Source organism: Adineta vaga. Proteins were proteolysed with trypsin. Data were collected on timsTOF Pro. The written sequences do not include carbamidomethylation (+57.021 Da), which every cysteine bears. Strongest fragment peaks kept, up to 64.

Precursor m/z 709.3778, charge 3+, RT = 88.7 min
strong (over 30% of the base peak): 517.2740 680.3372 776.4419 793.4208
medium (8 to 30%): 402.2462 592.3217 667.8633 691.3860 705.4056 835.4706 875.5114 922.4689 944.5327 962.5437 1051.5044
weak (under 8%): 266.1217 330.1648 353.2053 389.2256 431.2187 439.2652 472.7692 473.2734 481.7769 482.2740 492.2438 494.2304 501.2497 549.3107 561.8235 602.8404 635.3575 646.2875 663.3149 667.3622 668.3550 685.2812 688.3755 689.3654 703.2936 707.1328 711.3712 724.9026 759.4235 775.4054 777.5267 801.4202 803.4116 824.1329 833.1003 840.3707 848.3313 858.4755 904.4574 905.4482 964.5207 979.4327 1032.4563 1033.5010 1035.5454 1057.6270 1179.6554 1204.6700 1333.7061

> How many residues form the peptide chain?
Residue count: 19.

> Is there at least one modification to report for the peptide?
Yes. To be listed: deamidation on N15.

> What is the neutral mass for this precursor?
2125.112 Da. Working: subtract the proton mass 1.00728 from the m/z, then multiply by 3.

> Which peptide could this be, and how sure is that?
NLVHQLAVSLEELYN[Deamidated]GAVR - 0.99

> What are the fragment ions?
402.25: y4, 517.27: y5, 680.34: y6, 793.42: y7, 922.47: y8, 1051.50: y9, 711.37: y13^2+, 592.32: b5, 705.41: b6, 353.21: b6^2+, 776.44: b7, 875.51: b8, 962.54: b9, 481.78: b9^2+, 1204.67: b11, 602.84: b11^2+, 1333.71: b12, 667.36: b12^2+, 663.31: y6-NH3, 904.46: y8-H2O, 1033.50: y9-H2O, 688.38: b6-NH3, 759.42: b7-NH3, 944.53: b9-H2O, 472.77: b9-H2O^2+, 1057.63: b10-H2O, 330.16: SLE internal, 482.27: b9^2+ isotope, 667.86: b12^2+ isotope